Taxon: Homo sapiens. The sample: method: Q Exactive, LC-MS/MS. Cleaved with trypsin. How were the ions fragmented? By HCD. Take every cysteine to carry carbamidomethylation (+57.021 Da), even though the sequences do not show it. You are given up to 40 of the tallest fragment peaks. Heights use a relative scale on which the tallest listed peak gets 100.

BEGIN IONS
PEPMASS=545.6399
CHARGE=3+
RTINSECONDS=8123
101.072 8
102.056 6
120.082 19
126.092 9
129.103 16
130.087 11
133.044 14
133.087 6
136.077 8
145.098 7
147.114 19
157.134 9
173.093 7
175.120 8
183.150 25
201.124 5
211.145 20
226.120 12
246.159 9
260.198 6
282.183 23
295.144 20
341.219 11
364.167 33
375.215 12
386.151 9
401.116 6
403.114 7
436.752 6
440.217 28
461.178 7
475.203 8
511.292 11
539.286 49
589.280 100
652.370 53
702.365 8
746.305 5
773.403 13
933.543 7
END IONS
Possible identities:
1. [+42.0106]-PGDKVIPLAIPQCGK | 99%
Formula: C73H123N19O21S; Bonds covered: 9 of 14; From protein: Alcohol dehydrogenase 1A (ADH1A, P07327); Residues: 86-100; Protein's organism: Homo sapiens; Observed mass: 1633.898 Da
Ions assigned: 101.072: imm. Q; 129.103: y1-18; 130.087: y1-17; 133.044: imm. C(cam); 147.114: y1; 183.150: int(IP-28); 211.145: int(IP); 226.120: int(PQ); 282.183: int(PLA); 295.144: y5^2+; 364.167: y3; 375.215: b7^2+; 386.151: int(PQC); 440.217: b4; 475.203: y4-17; 511.292: a5; 539.286: b5; 589.280: y5; 652.370: b6; 702.365: y6; 773.403: y7; 933.543: b9